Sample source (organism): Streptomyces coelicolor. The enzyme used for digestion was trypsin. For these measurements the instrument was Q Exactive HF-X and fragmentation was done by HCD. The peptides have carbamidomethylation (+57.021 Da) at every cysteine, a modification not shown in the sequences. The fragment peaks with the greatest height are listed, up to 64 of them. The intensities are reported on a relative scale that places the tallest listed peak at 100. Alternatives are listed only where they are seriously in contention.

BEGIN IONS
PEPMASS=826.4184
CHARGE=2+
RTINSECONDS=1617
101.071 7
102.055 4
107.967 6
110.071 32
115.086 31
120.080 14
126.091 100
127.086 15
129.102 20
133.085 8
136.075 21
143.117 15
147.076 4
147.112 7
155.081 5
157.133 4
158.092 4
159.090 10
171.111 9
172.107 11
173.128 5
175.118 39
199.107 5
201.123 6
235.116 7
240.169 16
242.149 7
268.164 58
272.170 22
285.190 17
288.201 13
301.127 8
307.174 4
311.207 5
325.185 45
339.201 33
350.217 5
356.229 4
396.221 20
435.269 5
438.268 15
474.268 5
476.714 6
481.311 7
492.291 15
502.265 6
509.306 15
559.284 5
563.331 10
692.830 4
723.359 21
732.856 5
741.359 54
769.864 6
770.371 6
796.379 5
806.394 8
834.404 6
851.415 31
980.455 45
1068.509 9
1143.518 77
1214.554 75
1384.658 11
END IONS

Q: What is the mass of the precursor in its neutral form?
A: The calculation (m/z − 1.00728) × 2 returns 1650.822 Da.

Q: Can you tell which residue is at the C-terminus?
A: Arginine, symbol R.

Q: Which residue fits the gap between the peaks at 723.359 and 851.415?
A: The residue matching the gap of 128.056 is glutamine (Q), residue mass 128.059.

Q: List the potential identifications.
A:
  LGPK(ac)AYEQCAGFLR (prob. 0.99)

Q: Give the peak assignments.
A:
- 101.071: immonium Q
- 102.055: immonium E
- 120.080: immonium F
- 126.091: immonium K(ac)-NH3
- 127.086: internal-GP-CO
- 136.075: immonium Y
- 143.117: a2
- 155.081: internal-GP
- 158.092: y1-NH3
- 171.111: b2
- 175.118: y1
- 240.169: a3
- 242.149: internal-K(ac)A
- 268.164: b3
- 288.201: y2
- 325.185: internal-GPK(ac)
- 339.201: internal-PK(ac)A
- 396.221: internal-GPK(ac)A
- 435.269: y3
- 438.268: b4
- 481.311: a5
- 492.291: y4
- 502.265: internal-PK(ac)AY
- 509.306: b5
- 563.331: y5
- 692.830: y11++
- 723.359: y6
- 741.359: y12++
- 769.864: y13++
- 770.371: y13++ isotope
- 851.415: y7
- 980.455: y8
- 1143.518: y9
- 1214.554: y10
- 1384.658: y11

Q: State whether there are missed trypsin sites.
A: None were missed.

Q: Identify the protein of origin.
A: Transcriptional accessory protein (SCO6743, Q9X7P9), residues 544 to 557.